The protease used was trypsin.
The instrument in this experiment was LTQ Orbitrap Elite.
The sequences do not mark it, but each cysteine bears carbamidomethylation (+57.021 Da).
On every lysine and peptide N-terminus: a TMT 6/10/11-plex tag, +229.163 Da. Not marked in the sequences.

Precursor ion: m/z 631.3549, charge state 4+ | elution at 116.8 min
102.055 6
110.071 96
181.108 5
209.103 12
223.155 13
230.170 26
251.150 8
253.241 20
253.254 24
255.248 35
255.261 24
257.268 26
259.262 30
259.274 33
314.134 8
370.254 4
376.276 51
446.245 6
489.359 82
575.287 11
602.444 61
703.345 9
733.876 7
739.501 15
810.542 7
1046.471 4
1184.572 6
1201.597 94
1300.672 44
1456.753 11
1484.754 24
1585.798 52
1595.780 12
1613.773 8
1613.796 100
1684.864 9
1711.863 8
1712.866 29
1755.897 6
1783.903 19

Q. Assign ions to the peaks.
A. 376.276: y1 +K; 489.359: y2 +I; 602.444: y3 +L; 739.501: y4 +H; 370.254: y4^2+; 810.542: y5 +A; 446.245: b2 +SE; 575.287: b3 +E; 703.345: b4 +Q; 1201.597: b8; 1300.672: b9 +V; 1484.754: b11 +PS; 1613.796: b12 +E; 1712.866: b13 +V; 1783.903: b14 +A; 1184.572: b8-17; 733.876: b11-18^2+; 1595.780: b12-18; 1456.753: a11; 1585.798: a12; 1684.864: a13; 1755.897: a14; 181.108: int(AH-28); 209.103: int(AH); 223.155: int(HL-28); 251.150: int(HL); 314.134: int(PSE); 102.055: immonium E; 110.071: immonium H; 230.170: cleaved tag

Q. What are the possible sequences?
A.
  SEEQQRVDVPSEVAHLIK	0.99